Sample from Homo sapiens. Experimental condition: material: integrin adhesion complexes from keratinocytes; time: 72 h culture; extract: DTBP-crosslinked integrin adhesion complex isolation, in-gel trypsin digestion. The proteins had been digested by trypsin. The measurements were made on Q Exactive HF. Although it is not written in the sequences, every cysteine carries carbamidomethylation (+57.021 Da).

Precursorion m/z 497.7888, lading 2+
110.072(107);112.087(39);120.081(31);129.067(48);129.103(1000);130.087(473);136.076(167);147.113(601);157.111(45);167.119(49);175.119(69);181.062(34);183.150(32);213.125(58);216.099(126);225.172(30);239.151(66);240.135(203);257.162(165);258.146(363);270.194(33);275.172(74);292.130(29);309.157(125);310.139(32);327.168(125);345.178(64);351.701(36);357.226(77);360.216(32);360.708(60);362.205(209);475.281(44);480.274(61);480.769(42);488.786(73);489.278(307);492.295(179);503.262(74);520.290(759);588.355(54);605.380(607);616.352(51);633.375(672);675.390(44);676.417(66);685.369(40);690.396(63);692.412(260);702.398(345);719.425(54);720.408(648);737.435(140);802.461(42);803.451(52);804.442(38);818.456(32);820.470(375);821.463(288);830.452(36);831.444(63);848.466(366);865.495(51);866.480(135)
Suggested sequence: RLSYISQK
Confidence in the match: 99%
PTMs: none
Formula: C44H75N13O13
Calculated monoisotopic mass: 993.5607 Da
Precursor mass error: +2.3 ppm
Matched intensity: 78%
Bonds covered: 6 of 7
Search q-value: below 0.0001
Taxon: Homo sapiens
Stretches of unproven order: R1-L2
Peak labels: 112.087 [imm R-NH3] | 129.103 [y1-H2O] | 130.087 [y1-NH3] | 136.076 [imm Y] | 147.113 [y1] | 216.099 [int SQ] | 257.162 [y2-H2O] | 258.146 [y2-NH3] | 270.194 [b2] | 275.172 [y2] | 345.178 [y3-NH3] | 351.701 [b6-H2O 2+] | 357.226 [b3] | 360.708 [b6 2+] | 362.205 [y3] | 488.786 [precursor-H2O 2+] | 489.278 [precursor-NH3 2+] | 492.295 [a4] | 503.262 [b4-NH3] | 520.290 [b4] | 605.380 [a5] | 616.352 [b5-NH3] | 633.375 [b5] | 692.412 [a6] | 702.398 [b6-H2O] | 720.408 [b6] | 820.470 [a7] | 830.452 [b7-H2O] | 831.444 [b7-NH3] | 848.466 [b7]